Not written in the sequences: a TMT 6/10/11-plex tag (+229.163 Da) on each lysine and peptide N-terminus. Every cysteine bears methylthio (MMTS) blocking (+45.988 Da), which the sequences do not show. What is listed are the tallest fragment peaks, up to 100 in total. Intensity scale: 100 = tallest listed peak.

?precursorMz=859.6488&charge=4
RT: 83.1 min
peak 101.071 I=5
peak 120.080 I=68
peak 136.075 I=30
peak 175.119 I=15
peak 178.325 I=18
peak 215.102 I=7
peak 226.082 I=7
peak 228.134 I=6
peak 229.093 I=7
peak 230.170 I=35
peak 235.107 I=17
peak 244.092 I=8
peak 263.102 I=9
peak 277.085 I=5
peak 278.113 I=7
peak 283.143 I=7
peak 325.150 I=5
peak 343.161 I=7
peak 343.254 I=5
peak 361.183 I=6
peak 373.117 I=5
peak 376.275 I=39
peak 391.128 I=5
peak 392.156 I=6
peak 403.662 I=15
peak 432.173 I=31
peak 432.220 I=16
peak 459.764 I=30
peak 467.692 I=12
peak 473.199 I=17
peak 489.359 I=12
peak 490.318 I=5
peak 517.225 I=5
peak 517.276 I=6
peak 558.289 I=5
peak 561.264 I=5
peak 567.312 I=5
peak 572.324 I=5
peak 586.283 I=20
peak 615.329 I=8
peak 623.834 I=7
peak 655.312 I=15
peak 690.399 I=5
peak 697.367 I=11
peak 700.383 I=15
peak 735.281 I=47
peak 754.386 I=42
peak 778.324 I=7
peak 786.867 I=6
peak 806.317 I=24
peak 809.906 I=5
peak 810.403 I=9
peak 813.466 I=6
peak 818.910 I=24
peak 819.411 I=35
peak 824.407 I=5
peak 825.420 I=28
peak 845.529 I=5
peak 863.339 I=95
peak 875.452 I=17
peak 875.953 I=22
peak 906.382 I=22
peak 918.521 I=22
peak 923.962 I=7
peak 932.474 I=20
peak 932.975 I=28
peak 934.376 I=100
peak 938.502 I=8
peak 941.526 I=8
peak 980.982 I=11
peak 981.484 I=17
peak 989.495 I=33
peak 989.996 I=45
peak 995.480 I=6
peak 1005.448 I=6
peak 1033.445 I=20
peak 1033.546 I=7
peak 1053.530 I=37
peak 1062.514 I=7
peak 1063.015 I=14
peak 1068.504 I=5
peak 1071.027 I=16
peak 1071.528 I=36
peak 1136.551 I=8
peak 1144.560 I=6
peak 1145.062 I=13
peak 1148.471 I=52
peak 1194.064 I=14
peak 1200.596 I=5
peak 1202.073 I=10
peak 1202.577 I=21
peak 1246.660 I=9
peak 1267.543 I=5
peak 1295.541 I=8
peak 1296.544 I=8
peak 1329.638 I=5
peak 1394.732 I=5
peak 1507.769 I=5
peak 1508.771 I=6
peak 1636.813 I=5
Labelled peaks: 934.376 is b(6) | 863.339 is b(5) | 120.080 is Imm-F | 1148.471 is b(8) | 735.281 is b(3) | 989.996 is y(15)++ isotope | 754.386 is y(11)++ | 1071.528 is y(16)++ isotope | 819.411 is y(12)++ isotope | 230.170 is cleaved tag | 989.495 is y(15)++ | 459.764 is y(6)++ | 136.075 is Imm-Y | 932.975 is y(14)++ isotope | 806.317 is b(4) | 818.910 is y(12)++ | 918.521 is y(6) | 906.382 is a(6) | 875.953 is y(13)++ isotope | 1202.577 is y(18)++ isotope | 586.283 is b(2) | 1033.445 is b(7) | 932.474 is y(14)++ | 875.452 is y(13)++ | 981.484 is y(15)-NH3++ isotope | 235.107 is internal DF-CO | 473.199 is b(1) | 432.220 is y(4) | 1071.027 is y(16)++ | 175.119 is y(1) | 1063.015 is y(16)-NH3++ isotope | 1145.062 is y(17)++ isotope | 697.367 is y(10)++ | 980.982 is y(15)-NH3++ | 1202.073 is y(18)++ | 263.102 is internal DF | 810.403 is y(12)-NH3++ | 1246.660 is y(9) | 1296.544 is b(9) isotope | 1295.541 is b(9) | 244.092 is internal EN | 278.113 is internal YN | 1033.546 is y(7) | 229.093 is internal NN | 215.102 is internal VD | 343.161 is internal GAVD | 778.324 is a(4) | 1062.514 is y(16)-NH3++ | 623.834 is y(9)++ | 226.082 is internal EN-H2O | 923.962 is y(14)-NH3++ | 361.183 is y(3) | 228.134 is internal NL | 1005.448 is a(7) | 1508.771 is y(11) isotope | 1144.560 is y(17)++ | 392.156 is internal YNN | 517.276 is y(7)++ | 809.906 is y(12)-H2O++ | 1636.813 is y(12) | 561.264 is y(5) | 558.289 is a(2) | 1267.543 is a(9) | 1507.769 is y(11)
Proposed peptides:
1. Y(ph)LCAGAVDFYNNLENFNVDKEAGER | near certain, 99%
Chemical formula: C142[13C]8H226N35[15N]2O49PS2
Precursor error: -1.7 ppm
Protein: Glycogen [starch] synthase, muscle (Gys1, Q9Z1E4)
Position in protein: 212-236
Organism: Mus musculus
Neutral mass: 3434.566 Da
Order not shown by the fragments: N17-V18, G23-E24

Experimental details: organism=Mus musculus. Sample details: strain: C57BL/6J; material: quadriceps muscle; extract: TiO2 phosphopeptide enrichment (acetyl-lysine flow-through); sex: female; mixed groups: young, aged, aged + Corylin, pooled reference. Cleaved with trypsin. Spectra were acquired on Orbitrap Fusion Lumos.